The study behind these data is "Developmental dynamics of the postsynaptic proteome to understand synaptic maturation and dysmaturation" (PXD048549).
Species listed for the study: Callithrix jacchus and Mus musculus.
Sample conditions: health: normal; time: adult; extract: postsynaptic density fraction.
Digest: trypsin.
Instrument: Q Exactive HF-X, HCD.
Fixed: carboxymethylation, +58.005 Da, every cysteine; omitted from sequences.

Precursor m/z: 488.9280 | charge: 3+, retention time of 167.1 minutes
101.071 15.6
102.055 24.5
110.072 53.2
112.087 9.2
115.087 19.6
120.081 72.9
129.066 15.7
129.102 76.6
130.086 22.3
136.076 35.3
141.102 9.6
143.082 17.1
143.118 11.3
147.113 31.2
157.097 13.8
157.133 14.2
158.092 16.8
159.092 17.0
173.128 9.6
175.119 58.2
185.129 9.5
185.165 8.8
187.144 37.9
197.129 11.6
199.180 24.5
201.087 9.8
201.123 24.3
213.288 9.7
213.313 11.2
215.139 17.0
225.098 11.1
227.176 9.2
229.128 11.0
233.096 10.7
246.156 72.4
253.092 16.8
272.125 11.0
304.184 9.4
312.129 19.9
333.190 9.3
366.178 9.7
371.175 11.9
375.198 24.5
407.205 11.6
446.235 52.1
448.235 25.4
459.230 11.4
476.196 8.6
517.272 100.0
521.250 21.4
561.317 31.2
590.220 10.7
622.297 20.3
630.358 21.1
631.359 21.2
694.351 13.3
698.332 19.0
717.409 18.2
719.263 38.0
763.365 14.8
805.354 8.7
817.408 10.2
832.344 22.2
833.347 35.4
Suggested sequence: HSVPLPAELSSEAK
How sure: strong, 90%
Next best: none found
Modified residues: none
Monoisotopic mass: 1463.7620 Da
Explained intensity: 20%
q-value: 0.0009
Observed mass: 1463.762 Da
Fragment matches: y1 (147.113); y5 (521.250); b2 (225.098); b6 (631.359); y1-18 (129.102); y1-17 (130.086); y2-17 (201.123); y8-17 (817.408); imm. E (102.055); imm. H (110.072)
Likely co-fragmented peptide: SSHYDELLAAEAR/3 at m/z 487.90, with y1 (175.119); y2 (246.156); b3 (312.129); y3 (375.198); y4 (446.235); y5 (517.272); b5 (590.220); y6 (630.358); b6 (719.263); b7 (832.344)